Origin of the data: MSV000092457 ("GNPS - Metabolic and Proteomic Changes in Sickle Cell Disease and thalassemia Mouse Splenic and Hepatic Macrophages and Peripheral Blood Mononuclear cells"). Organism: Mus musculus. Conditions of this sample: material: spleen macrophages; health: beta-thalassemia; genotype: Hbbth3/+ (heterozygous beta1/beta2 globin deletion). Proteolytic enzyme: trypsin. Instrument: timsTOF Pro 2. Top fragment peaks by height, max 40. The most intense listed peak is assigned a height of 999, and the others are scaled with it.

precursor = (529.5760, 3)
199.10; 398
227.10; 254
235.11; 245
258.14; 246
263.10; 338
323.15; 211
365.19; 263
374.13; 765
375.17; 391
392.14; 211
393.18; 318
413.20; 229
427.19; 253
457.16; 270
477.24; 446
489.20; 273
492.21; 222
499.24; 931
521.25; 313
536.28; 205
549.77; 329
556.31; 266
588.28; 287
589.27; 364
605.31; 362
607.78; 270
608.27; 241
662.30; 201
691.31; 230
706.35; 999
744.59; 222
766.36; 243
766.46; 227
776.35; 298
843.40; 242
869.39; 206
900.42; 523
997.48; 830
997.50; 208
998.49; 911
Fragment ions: 477.24 is y4 | 605.31 is y5 | 706.35 is y6 | 843.40 is y7 | 900.42 is y8 | 997.48 is y9 | 499.24 is y9²⁺ | 549.77 is y10²⁺ | 227.10 is b2 | 489.20 is b4 | 588.28 is y5-NH3 | 413.20 is y7-H2O²⁺ | 393.18 is TPGH internal | 608.27 is PGHTQS internal | 998.49 is y9 13C
Proposed peptide: PEFDTPGHTQSWGK 99%
Elemental formula: C71H99N19O23 | Error: -6.3 ppm | Bonds covered: 8 of 13 | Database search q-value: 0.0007 | Protein: Beta-hexosaminidase subunit beta (Hexb, P20060) | Species: Mus musculus | Precursor neutral mass: 1585.706 Da | Order not shown by the fragments: P1-E2, F3-D4, S11-K14